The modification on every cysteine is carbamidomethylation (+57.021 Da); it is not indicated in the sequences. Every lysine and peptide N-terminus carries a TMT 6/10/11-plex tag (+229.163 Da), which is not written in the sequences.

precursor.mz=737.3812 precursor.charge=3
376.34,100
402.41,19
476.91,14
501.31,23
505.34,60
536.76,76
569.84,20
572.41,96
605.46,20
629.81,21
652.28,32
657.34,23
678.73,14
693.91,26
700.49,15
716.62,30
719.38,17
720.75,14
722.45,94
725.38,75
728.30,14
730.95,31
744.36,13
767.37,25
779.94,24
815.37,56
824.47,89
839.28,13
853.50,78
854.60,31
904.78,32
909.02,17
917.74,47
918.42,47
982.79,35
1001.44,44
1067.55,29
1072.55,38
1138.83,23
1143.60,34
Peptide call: VAAWSAWAADQGDFEK
Assignment confidence: high, 99%
Mods: only the fixed ones
Elemental formula: C96[13C]8H150N22[15N]2O29
Theoretical neutral mass: 2209.1210 Da
Matched intensity: 73%
Taxon: Mus musculus
Measured neutral mass: 2209.122 Da
Annotation:
  376.34 y1
  476.91 y6(2+)
  501.31 b7(2+)
  505.34 y2
  536.76 b8(2+)
  569.84 y8(2+)
  572.41 b9(2+)
  605.46 y9(2+)
  629.81 b10(2+)
  652.28 y3
  657.34 b4
  693.91 b11(2+)
  722.45 b12(2+)
  744.36 b5
  767.37 y4
  779.94 b13(2+)
  815.37 b6
  824.47 y5
  853.50 b14(2+)
  909.02 b15-H2O(2+)
  917.74 b15(2+)
  1001.44 b7
  1067.55 y7
  1072.55 b8
  1143.60 b9

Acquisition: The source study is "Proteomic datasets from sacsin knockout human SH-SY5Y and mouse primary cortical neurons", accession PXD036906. organism=Mus musculus. Proteolysis was carried out with trypsin. MS/MS fragmentation: CID. Expect fragment mass errors of up to 0.5 m/z.